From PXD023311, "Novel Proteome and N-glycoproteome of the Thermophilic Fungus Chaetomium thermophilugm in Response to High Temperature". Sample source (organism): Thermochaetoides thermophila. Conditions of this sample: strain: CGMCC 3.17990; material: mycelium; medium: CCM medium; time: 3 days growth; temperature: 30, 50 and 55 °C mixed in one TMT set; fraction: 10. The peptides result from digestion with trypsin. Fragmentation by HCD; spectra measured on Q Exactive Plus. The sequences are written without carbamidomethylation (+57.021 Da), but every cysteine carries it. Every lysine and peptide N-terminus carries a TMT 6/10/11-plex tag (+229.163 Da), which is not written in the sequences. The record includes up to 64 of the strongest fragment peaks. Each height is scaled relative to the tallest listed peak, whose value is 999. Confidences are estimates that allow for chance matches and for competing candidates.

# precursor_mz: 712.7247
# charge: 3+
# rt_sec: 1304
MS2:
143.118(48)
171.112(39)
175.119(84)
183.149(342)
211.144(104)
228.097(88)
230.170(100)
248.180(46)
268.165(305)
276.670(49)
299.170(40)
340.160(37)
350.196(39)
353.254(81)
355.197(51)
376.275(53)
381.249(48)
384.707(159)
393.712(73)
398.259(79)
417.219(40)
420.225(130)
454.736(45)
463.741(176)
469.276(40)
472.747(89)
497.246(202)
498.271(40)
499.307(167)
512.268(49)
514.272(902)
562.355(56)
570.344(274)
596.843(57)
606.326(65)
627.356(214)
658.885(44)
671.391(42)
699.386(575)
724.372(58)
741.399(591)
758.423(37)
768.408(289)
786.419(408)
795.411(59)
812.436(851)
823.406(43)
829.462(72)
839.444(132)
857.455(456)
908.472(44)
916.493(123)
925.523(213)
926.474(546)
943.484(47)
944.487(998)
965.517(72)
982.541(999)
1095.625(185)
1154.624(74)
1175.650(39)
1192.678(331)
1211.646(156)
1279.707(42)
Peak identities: 143.118 internal IG-CO, 171.112 internal IG, 175.119 y1, 183.149 internal PI-CO, 211.144 internal PI, 230.170 intact tag, 268.165 internal PIG, 299.170 internal IAN, 340.160 internal PNQ, 355.197 internal SPIG, 381.249 internal PIGI, 398.259 b2, 417.219 y3, 497.246 y4-NH3, 499.307 b3, 514.272 y4, 570.344 b4, 596.843 y11^2+, 627.356 y5, 671.391 a5, 699.386 b5, 724.372 y6-NH3, 741.399 y6, 758.423 a6, 768.408 b6-H2O, 786.419 b6, 795.411 y7-NH3, 812.436 y7, 829.462 a7, 839.444 b7-H2O, 857.455 b7, 916.493 a8, 925.523 y8, 926.474 b8-H2O, 944.487 b8, 965.517 y9-NH3, 982.541 y9, 1095.625 y10, 1154.624 b10, 1175.650 y11-NH3, 1192.678 y11, 1211.646 b11, 1279.707 y12
Candidate peptides:
- PATAESASPIGIANLPNQR - confident
PTMs: only the fixed ones | Theoretical neutral mass: 2135.1538 Da | Intensity explained: 88% | Protein match: Putative GTP binding protein (CTHT_0061230, G0SF92) | Protein positions: 3-21 | Protein's organism: Chaetomium thermophilum | Cleavage: one end was not made by the enzyme